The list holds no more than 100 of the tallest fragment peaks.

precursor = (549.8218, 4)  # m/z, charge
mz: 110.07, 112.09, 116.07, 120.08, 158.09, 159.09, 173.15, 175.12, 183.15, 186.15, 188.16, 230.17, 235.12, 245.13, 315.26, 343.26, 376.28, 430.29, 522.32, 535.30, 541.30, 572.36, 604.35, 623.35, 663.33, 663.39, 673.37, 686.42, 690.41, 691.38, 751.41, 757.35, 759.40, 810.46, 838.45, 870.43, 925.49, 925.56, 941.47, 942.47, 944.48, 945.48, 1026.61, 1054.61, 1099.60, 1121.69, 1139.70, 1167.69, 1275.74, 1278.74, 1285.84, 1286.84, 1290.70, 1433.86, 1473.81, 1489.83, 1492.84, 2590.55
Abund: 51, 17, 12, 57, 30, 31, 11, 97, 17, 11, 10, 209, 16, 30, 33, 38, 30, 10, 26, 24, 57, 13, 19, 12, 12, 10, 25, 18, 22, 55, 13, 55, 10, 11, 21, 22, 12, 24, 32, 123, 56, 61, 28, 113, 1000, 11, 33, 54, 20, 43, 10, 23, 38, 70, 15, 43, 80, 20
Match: (+229.16)-HNSK(+229.16)EIPIEPAPHLR 90%
PTMs: a TMT 6/10/11-plex tag on the N-terminus and a TMT 6/10/11-plex tag on K4
Formula: C93[13C]8H164N26[15N]2O26
Precursor error: +0.0 ppm
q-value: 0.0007
From protein: E3 ubiquitin-protein ligase Midline-1 (MID1, O15344)
Explained peaks: y1+ = 175.12 | y4+ = 522.32 | y6+ = 690.41 | b4+ = 925.56 | b5+ = 1054.61 | b6+ = 1167.69 | y1-NH3+ = 158.09 | y6-NH3+ = 673.37 | a5+ = 1026.61 | a6+ = 1139.70 | H immonium = 110.07 | R-NH3 immonium = 112.09 | intact tag = 230.17

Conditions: Sample from Homo sapiens. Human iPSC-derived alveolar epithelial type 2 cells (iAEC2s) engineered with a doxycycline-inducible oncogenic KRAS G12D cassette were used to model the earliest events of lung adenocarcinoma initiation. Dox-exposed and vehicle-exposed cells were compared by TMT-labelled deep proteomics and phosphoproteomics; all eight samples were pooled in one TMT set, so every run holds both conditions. Experimental condition: strain: iPSC line with NKX2-1 GFP and SFTPC tdTomato reporters; material: iPSC-derived alveolar epithelial type 2 cells; genotype: doxycycline-inducible KRAS G12D in AAVS1; extract: whole proteome; tmt mix: doxycycline vs vehicle. Digestion enzyme: trypsin. Mass spectrometer: Q Exactive HF-X. The peak lists were processed by MaxQuant, which moves fragments of known charge to their 1+ m/z.